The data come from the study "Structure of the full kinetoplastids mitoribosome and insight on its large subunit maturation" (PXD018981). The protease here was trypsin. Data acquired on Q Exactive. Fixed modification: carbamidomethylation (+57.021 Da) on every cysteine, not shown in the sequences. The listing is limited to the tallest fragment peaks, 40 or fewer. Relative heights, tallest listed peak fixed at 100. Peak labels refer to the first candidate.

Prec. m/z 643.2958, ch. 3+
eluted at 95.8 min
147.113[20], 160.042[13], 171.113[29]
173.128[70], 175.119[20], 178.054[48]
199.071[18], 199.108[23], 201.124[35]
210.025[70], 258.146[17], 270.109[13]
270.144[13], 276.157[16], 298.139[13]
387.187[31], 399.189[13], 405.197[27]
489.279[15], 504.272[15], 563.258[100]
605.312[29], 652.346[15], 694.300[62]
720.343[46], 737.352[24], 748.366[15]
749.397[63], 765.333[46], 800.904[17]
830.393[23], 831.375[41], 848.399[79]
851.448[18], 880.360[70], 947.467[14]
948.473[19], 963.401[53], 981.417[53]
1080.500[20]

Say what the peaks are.
  147.11 y1
  276.16 y2
  405.20 y3
  504.27 y4
  605.31 y5
  720.34 y6
  848.40 y7
  947.47 y8
  563.26 b5
  694.30 b6
  765.33 b7
  880.36 b8
  981.42 b9
  258.15 y2-H2O
  387.19 y3-H2O
  830.39 y7-H2O
  831.38 y7-NH3
  963.40 b9-H2O
  173.13 int TV-CO
  201.12 int TV

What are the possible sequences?
RGYADMADTVQDTVEEK
Probability: 0.99

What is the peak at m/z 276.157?
Peak at m/z 276.157, assigned y2: the last 2 residues (EK), charge 1+.

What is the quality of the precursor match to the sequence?
The m/z should be 643.2949 in theory, so the error is +1.4 ppm.

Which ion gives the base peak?
What appears at m/z 563.258 is b5, namely the first 5 residues (RGYAD), charge 1+.

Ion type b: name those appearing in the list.
b5, b6, b7, b8 and b9.